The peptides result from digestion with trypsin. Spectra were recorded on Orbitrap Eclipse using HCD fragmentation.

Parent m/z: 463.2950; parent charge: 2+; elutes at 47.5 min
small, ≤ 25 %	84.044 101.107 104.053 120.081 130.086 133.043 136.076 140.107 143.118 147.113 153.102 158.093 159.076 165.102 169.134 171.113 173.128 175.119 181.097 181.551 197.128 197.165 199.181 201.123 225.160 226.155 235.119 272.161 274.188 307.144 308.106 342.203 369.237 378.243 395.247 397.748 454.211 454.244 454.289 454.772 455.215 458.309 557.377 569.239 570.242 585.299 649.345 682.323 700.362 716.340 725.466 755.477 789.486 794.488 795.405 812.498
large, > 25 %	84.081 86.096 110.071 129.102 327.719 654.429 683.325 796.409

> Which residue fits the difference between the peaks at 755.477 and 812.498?
With a residue mass of 57.021, glycine (G) matches the gap of 57.021.

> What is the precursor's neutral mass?
Multiplying (m/z − 1.00728) by 2 gives a neutral mass of 924.575 Da.

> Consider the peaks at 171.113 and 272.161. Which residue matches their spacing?
The gap amounts to 101.048; the matching residue is threonine (T) at residue mass 101.048.

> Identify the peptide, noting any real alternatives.
IGTPVK(prop)VR
Estimated confidence: highly likely
Not ruled out: nothing close

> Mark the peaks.
86.096 imm(L/I) | 143.118 a2 | 153.102 b2-H2O | 158.093 y1-NH3 | 171.113 b2 | 175.119 y1 | 272.161 b3 | 274.188 y2 | 327.719 y5(2+) | 369.237 y6-H2O(2+) | 378.243 y6(2+) | 397.748 y7-H2O(2+) | 454.289 precursor-H2O(2+) | 458.309 y3 | 557.377 y4 | 654.429 y5 | 755.477 y6 | 794.488 y7-H2O | 812.498 y7

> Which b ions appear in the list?
b2 and b3.